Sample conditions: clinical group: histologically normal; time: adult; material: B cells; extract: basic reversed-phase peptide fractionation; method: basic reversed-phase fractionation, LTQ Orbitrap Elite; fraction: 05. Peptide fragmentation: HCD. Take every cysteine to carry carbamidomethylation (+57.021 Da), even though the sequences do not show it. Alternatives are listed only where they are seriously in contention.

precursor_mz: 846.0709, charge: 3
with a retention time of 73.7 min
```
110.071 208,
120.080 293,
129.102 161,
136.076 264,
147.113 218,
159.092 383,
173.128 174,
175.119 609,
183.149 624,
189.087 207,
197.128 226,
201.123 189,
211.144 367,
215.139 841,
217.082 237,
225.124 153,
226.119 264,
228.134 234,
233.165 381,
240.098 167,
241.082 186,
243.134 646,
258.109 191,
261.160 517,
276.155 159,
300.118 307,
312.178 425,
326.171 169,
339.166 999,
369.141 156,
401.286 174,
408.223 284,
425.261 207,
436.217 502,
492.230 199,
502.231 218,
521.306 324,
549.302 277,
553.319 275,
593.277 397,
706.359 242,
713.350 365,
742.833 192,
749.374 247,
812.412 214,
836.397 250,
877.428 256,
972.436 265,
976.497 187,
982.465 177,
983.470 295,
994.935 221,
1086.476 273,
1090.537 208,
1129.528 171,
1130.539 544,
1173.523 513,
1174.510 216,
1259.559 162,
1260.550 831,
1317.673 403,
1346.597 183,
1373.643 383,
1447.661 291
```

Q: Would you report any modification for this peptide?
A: Yes, it bears cyclisation to pyroglutamate on the N-terminus.

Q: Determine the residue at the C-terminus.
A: Arginine (R).

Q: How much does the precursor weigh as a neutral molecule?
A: The m/z less the proton mass (1.00728), all multiplied by 3, is 2535.191 Da.

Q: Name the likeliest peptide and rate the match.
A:
#1 (pyro)-QLNPLVEEEQLSSNCVCQIHR: 99%

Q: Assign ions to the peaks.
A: 110.071 immonium H, 175.119 y1, 197.128 a2, 225.124 b2, 312.178 y2, 339.166 b3, 408.223 a4, 425.261 y3, 436.217 b4, 521.306 a5, 549.302 b5, 553.319 y4, 713.350 y5, 742.833 y12-17^2, 812.412 y6, 1173.523 y9, 1260.550 y10, 1373.643 y11

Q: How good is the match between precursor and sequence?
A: A theoretical m/z of 846.0688 puts the error at +2.5 ppm.

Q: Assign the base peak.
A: m/z: 339.166 | Ion: b3 | Description: the first 3 residues (QLN), charge 1+

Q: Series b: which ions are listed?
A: b2, b3, b4 and b5.

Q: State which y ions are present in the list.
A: y1, y2, y3, y4, y5, y6, y9, y10 and y11.